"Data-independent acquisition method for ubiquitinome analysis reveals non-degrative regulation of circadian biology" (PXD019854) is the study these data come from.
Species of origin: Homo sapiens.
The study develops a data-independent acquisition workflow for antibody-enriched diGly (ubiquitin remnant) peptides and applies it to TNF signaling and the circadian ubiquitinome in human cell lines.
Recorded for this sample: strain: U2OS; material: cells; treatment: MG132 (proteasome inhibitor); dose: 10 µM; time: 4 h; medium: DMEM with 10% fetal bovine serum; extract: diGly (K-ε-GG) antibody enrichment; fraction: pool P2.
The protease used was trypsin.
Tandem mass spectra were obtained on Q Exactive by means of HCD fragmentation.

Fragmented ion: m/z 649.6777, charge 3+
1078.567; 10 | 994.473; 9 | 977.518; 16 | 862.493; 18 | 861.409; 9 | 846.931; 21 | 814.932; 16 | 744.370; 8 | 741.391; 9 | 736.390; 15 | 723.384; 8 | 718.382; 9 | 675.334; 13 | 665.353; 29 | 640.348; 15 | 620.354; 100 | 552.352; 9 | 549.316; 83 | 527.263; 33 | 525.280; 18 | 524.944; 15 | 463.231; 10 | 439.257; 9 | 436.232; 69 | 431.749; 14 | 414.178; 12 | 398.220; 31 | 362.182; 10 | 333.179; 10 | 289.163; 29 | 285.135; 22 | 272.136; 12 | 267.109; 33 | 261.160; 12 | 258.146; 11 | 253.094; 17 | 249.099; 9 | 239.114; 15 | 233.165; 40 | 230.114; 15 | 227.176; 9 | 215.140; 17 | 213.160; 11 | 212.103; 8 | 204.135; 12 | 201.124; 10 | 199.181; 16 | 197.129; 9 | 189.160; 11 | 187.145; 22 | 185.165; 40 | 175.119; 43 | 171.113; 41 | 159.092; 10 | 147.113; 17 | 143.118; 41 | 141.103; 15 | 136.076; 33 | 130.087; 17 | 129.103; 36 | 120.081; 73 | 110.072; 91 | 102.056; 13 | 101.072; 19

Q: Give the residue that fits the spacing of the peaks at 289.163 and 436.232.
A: Gap 147.069: phenylalanine (F), residue mass 147.068.

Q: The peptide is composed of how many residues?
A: 15 residues in total.

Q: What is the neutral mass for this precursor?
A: 1946.011 Da [(m/z − 1.00728) × 3].

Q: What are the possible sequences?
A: IFHELTQTDK[GG]ALFNR
Estimated probability: 99%

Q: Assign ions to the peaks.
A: 175.119 [y1], 289.163 [y2], 436.232 [y3], 549.316 [y4], 620.354 [y5], 862.493 [y6], 431.749 [y6^2], 977.518 [y7], 1078.567 [y8], 261.160 [b2], 398.220 [b3], 527.263 [b4], 640.348 [b5], 741.391 [b6], 272.136 [y2-NH3], 723.384 [b6-H2O], 233.165 [a2], 187.145 [LT-CO internal], 197.129 [LT-H2O internal], 212.103 [TQ-H2O internal], 215.140 [LT internal], 230.114 [TQ internal], 239.114 [HE-CO internal], 249.099 [HE-H2O internal], 267.109 [HE internal], 285.135 [FH internal], 414.178 [FHE internal], 101.072 [imm(Q)], 102.056 [imm(E)], 110.072 [imm(H)], 120.081 [imm(F)]